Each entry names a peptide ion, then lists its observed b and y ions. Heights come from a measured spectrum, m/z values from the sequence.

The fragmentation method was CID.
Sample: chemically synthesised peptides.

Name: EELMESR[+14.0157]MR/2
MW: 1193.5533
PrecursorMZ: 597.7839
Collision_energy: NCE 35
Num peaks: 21
175.119 3 y1
259.092 10 b2
282.158 22 y4²⁺
306.159 10 y2
346.679 2 y5²⁺
372.177 6 b3
412.199 5 y6²⁺
445.208 6 b7²⁺
468.741 100 y7²⁺
476.276 3 y3
503.217 12 b4
510.728 4 b8²⁺
533.263 91 y8²⁺
563.308 25 y4
632.260 6 b5
692.351 7 y5
823.391 4 y6
889.408 5 b7
936.475 2 y7
1020.449 11 b8
1065.518 2 y8

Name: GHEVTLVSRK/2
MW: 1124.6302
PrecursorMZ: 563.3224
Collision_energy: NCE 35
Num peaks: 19
195.088 52 b2
262.627 6 b5²⁺
303.214 6 y2
324.130 70 b3
390.246 30 y3
423.199 36 b4
466.282 9 y8²⁺
489.314 42 y4
490.270 45 b9²⁺
524.246 27 b5
534.812 21 y9²⁺
602.398 33 y5
637.330 21 b6
703.446 88 y6
736.399 18 b7
802.515 76 y7
823.431 9 b8
931.557 100 y8
979.532 15 b9

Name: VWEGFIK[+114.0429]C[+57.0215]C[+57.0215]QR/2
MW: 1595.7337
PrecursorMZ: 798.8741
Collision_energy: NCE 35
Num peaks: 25
286.155 14 b2
303.178 3 y2
415.198 8 b3
433.192 6 y5²⁺
463.208 17 y3
472.219 3 b4
489.734 8 y6²⁺
563.268 4 y7²⁺
591.779 20 y8²⁺
619.287 18 b5
623.239 83 y4
647.789 40 b9²⁺
656.300 49 y9²⁺
711.818 2 b10²⁺
732.372 22 b6
749.340 30 y10²⁺
865.377 100 y5
974.509 32 b7
978.461 51 y6
1125.529 15 y7
1134.540 7 b8
1182.551 49 y8
1294.571 5 b9
1311.593 24 y9
1422.629 7 b10

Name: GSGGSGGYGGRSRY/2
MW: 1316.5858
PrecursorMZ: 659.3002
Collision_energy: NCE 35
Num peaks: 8
425.214 30 y3
486.736 10 y9²⁺
530.252 10 y10²⁺
558.763 10 y11²⁺
568.763 100 b13²⁺
587.273 40 y12²⁺
638.337 10 y5
893.386 20 b11

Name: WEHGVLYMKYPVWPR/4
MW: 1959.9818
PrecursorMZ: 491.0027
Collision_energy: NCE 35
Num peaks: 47
175.119 7 y1
227.098 12 b3²⁺
229.629 7 y3²⁺
255.608 2 b4²⁺
272.172 38 y2
279.163 4 y4²⁺
305.143 8 b5²⁺
316.129 3 b2
327.690 9 y5²⁺
359.529 4 y8³⁺
361.685 14 b6²⁺
382.192 8 b9³⁺
409.221 16 y6²⁺
413.883 25 y9³⁺
436.546 7 b10³⁺
443.216 10 b7²⁺
451.578 19 y10³⁺
453.188 10 b3
458.251 96 y3
468.897 66 b11³⁺
473.269 48 y7²⁺
484.600 19 y11³⁺
501.920 8 b12³⁺
503.608 3 y12³⁺
508.737 4 b8²⁺
510.210 2 b4
538.789 46 y8²⁺
549.294 11 y13³⁺
557.319 43 y4
563.946 19 b13³⁺
572.784 7 b9²⁺
592.308 25 y14³⁺
596.297 9 b14³⁺
609.278 21 b5
620.321 100 y9²⁺
654.372 29 y5
676.863 36 y10²⁺
702.842 25 b11²⁺
722.362 12 b6
726.397 2 y11²⁺
752.376 49 b12²⁺
754.908 4 y12²⁺
817.436 8 y6
845.416 4 b13²⁺
885.425 5 b7
887.958 1 y14²⁺
1016.466 3 b8

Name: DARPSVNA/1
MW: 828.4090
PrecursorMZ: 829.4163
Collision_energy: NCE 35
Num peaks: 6
343.172 6 b3
487.251 6 y5
626.326 4 b6
643.352 6 y6
714.389 100 y7
740.369 4 b7

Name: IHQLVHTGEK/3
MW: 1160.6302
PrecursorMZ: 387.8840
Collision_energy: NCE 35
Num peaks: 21
147.113 20 y1
251.150 94 b2
286.145 24 y5²⁺
296.184 2 b5²⁺
333.177 10 y3
335.680 6 y6²⁺
364.714 32 b6²⁺
379.209 26 b3
392.222 4 y7²⁺
415.238 8 b7²⁺
434.225 42 y4
443.748 8 b8²⁺
456.251 70 y8²⁺
492.293 16 b4
508.270 86 b9²⁺
524.780 100 y9²⁺
571.283 20 y5
591.361 18 b5
670.352 6 y6
728.420 2 b6
783.436 4 y7